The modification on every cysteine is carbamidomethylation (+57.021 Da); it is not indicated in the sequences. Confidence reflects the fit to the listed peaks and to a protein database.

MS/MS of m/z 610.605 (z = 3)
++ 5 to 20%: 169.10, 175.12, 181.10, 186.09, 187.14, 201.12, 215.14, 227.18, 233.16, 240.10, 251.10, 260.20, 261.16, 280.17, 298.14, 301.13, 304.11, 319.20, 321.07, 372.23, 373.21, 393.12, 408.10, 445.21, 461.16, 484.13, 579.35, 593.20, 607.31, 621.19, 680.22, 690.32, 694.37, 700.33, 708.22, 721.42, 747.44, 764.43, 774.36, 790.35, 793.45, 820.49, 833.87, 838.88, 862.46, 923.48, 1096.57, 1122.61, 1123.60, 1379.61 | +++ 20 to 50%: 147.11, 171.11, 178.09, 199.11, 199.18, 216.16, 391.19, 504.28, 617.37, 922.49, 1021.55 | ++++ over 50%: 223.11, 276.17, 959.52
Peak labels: 147.11 y_1, 187.14 y_3++, 223.11 a_2, 251.10 b_2, 260.20 y_2, 393.12 b_3-H2O, 408.10 internal SCC, 461.16 internal CYH, 484.13 internal CCY, 621.19 internal CCYH, 700.33 internal PDWTSL, 747.44 y_6, 790.35 y_12++, 833.87 y_13++, 862.46 y_7, 959.52 y_8, 1096.57 y_9
ID: YSCCYHPDWTSLIK
Reliability: 99%
Chemical formula: C82H116N20O24S2
Bond coverage: 9 of 13
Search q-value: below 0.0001
Source protein: Immunoglobulin superfamily member 1 (IGSF1, A0AAA9SNC4)
Residues: 1078-1091
Observed mass: 1828.793 Da

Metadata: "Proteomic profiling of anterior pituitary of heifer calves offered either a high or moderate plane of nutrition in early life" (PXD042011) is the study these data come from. Organism of origin: Bos taurus. Conditions of this sample: material: anterior pituitary; treatment: high plane of nutrition; time: 21 weeks of age. Proteins were digested with trypsin. Instrument and fragmentation method: Q Exactive HF, HCD.